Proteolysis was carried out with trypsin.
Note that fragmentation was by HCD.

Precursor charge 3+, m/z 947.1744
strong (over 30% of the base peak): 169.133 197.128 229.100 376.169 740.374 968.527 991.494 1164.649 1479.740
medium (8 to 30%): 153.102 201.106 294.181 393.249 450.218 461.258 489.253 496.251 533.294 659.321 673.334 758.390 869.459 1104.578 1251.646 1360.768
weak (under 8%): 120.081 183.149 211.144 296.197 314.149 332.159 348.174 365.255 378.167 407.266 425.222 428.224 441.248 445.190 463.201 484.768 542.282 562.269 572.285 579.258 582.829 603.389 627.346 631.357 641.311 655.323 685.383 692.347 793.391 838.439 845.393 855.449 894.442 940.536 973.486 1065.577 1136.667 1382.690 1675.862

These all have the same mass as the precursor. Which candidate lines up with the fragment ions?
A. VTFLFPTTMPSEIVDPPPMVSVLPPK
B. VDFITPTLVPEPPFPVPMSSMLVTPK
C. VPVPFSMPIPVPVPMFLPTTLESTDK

Best fit: C
Ion matches (b and y): 0 for A, 0 for B and 24 for C.

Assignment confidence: 95%
Fragment ions:
y4: 450.218
y5: 579.258
y6: 692.347
y7: 793.391
y8: 894.442
y9: 991.494
y9(2+): 496.251
y10: 1104.578
y11: 1251.646
y12: 1382.690
y13: 1479.740
y13(2+): 740.374
y15: 1675.862
y15(2+): 838.439
b2: 197.128
b3: 296.197
b4: 393.249
b6: 627.346
b7: 758.390
b8: 855.449
b9: 968.527
b10: 1065.577
b11: 1164.649
b13: 1360.768
y9-H2O: 973.486
a2: 169.133
a4: 365.255
a9: 940.536
internal PI-CO: 183.149
internal MP-CO: 201.106
internal PI: 211.144
internal MP: 229.100
internal PVP: 294.181
internal PFS-H2O: 314.149
internal PFS: 332.159
internal PMF: 376.169
internal PIPV: 407.266
internal PVPM: 425.222
internal PVPF: 441.248
internal PFSM: 463.201
internal PMFL: 489.253
internal PTTLE: 542.282
internal PIPVPV: 603.389
internal PVPFSM: 659.321
internal PFSMPI: 673.334
immonium F: 120.081